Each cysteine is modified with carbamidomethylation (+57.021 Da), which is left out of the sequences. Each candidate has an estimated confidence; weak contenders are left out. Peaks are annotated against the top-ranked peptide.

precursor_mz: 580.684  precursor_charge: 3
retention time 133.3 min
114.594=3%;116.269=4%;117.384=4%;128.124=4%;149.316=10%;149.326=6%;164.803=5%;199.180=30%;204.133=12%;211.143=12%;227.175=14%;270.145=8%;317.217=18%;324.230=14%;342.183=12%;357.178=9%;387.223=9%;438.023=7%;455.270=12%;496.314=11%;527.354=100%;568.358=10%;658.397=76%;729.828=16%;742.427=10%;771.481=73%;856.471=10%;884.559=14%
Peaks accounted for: y2 +GK = 204.133; y3 +I = 317.217; y5 +PL = 527.354; y6 +M = 658.397; y7 +I = 771.481; y8 +I = 884.559; b2 +II = 227.175; b7 = 742.427; b8 +N = 856.471; b5-H2O = 496.314; a2 = 199.180; int. PL = 211.143; int. IMP = 342.183; int. ENI = 357.178; int. SSLV = 387.223; int. IIMP = 455.270
Proposed peptide: IISSLVENIIMPLIGK
Certainty: 0.99
Chemical formula: C80H142N18O22S; Calculated monoisotopic mass: 1739.0267 Da; Intensity explained: 82%; Bond coverage: 8 of 15; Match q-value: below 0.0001; Protein: Large-conductance mechanosensitive channel (mscL, P68803); Position in protein: 30-45; Order taken from the database: S3-E7, P12-L13, G15-K16

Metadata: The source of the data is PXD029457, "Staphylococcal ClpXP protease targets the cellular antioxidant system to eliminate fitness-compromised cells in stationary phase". The sample analysed here came from Staphylococcus aureus. Proteins were subjected to digestion with trypsin. Instrument: Orbitrap Fusion Lumos.